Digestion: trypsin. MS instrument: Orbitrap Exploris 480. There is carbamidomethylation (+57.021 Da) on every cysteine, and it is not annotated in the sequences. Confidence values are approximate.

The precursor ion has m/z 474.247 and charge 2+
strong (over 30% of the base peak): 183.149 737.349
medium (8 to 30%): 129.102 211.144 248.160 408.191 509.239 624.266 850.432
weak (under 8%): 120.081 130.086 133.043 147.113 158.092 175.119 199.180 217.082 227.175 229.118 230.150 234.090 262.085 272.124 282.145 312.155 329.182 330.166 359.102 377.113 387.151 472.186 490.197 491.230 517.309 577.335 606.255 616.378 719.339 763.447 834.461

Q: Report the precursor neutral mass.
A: Multiplying (m/z − 1.00728) by 2 gives a neutral mass of 946.479 Da.

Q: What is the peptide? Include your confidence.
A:
- PIIDTCTK (0.99)

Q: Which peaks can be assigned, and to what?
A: 129.10 y1-H2O, 130.09 y1-NH3, 133.04 imm. C(cam), 147.11 y1, 183.15 a2, 199.18 int(II-CO), 211.14 b2, 217.08 int(DT), 227.18 int(II), 229.12 int(ID), 230.15 y2-H2O, 234.09 int(TC-CO), 248.16 y2, 262.09 int(TC), 312.16 int(IDT-H2O), 330.17 int(IDT), 359.10 int(DTC-H2O), 377.11 int(DTC), 408.19 y3, 490.20 int(IDTC), 491.23 y4-H2O, 509.24 y4, 606.26 y5-H2O, 624.27 y5, 719.34 y6-H2O, 737.35 y6, 850.43 y7

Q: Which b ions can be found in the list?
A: b2.

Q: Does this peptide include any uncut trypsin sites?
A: It has none.

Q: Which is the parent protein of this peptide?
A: Calcium homeostasis endoplasmic reticulum protein (CHERP, Q8IWX8, Homo sapiens), residues 163 to 170 (not unique: other genes encoding it, 1).